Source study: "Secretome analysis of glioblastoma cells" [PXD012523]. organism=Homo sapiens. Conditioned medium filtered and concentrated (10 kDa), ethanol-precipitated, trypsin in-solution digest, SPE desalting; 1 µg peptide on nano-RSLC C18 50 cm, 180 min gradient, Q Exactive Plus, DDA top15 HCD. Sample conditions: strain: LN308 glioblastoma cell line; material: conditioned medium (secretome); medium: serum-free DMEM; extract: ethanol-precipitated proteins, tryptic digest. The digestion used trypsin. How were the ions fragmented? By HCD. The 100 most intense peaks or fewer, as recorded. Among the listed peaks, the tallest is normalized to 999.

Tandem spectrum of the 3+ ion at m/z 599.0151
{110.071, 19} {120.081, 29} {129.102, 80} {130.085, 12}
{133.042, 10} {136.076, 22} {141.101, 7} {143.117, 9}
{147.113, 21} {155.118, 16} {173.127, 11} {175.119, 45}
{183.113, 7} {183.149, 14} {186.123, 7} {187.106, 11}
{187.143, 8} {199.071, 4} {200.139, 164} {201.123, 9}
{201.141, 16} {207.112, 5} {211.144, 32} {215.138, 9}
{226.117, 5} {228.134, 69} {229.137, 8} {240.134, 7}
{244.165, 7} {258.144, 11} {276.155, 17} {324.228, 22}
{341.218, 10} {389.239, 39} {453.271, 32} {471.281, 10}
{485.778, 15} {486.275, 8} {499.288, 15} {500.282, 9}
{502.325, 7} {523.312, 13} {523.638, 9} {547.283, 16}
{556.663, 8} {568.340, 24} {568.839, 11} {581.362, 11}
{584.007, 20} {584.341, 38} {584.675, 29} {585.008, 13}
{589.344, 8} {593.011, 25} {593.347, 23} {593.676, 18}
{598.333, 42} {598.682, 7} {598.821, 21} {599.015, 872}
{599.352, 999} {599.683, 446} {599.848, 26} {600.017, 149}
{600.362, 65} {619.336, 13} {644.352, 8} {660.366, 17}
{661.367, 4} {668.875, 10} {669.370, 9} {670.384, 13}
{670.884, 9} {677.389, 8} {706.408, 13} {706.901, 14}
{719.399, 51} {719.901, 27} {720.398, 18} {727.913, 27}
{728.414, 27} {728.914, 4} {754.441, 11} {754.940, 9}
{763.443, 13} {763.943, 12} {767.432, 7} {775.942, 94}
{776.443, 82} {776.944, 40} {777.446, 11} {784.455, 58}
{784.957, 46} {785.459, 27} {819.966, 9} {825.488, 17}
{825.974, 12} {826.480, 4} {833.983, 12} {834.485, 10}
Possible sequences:
#1 [Carbamidomethyl]-AVITVQRPGRIPTSSR 80%
#2 other 20%
Measured neutral mass: 1794.023 Da
What each peak is:
int(TV-CO)	173.127
y1	175.119
int(TV-H2O)	183.113
int(IP-CO)	183.149
int(IT-CO)	187.143
a2	200.139
int(TV)	201.123
a2 M+1	201.141
int(IP)	211.144
int(IT)	215.138
b2	228.134
b2 M+1	229.137
b3	341.218
y9++	485.778
y5	547.283
b10++	568.340
b10++ M+1	568.839
prec-H2O+++	593.011
prec-H2O+++ M+1	593.347
prec-H2O+++ M+2	593.676
prec+++	599.015
prec+++ M+1	599.352
prec+++ M+2	599.683
prec+++ M+3	600.017
y11-NH3++	619.336
y6	660.366
y6 M+1	661.367
y12-NH3++	668.875
y12-NH3++ M+1	669.370
y12++	677.389
y13-NH3++	719.399
y13-NH3++ M+1	719.901
y13-NH3++ M+2	720.398
y13++	727.913
y13++ M+1	728.414
y13++ M+2	728.914
y14-NH3++	775.942
y14-NH3++ M+1	776.443
y14-NH3++ M+2	776.944
y14-NH3++ M+3	777.446
y14++	784.455
y14++ M+1	784.957
y14++ M+2	785.459
b7	825.488
y15++	833.983
y15++ M+1	834.485